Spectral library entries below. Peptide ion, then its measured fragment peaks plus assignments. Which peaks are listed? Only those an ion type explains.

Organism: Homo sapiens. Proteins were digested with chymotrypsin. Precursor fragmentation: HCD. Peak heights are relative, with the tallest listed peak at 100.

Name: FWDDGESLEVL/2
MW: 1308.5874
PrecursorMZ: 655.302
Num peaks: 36
120.081 25 immonium F
132.102 86 y1
159.092 15 immonium W
173.129 10 SL-28 internal
183.113 8 SL-18 internal
187.072 6 GE internal
201.124 32 SL internal
229.119 13 EV internal
231.171 100 y2
243.135 17 LE internal
302.099 11 DGE internal
302.114 7 WD internal
306.161 18 a2
312.156 6 ESL-18 internal
330.167 29 ESL internal
334.156 25 b2
342.203 7 y3-18
360.214 5 y3
389.131 6 DGES internal
417.126 10 DDGE internal
417.142 8 WDD internal
429.236 9 SLEV internal
449.183 17 b3
564.209 15 b4
621.231 6 b5
722.280 10 a6
732.264 12 b6-18
750.275 28 b6
819.296 46 b7-18
837.307 45 b7
922.396 8 a8
932.378 26 b8-18
950.391 28 b8
1051.440 6 a9
1061.423 25 b9-18
1079.434 40 b9
Conf.: near certain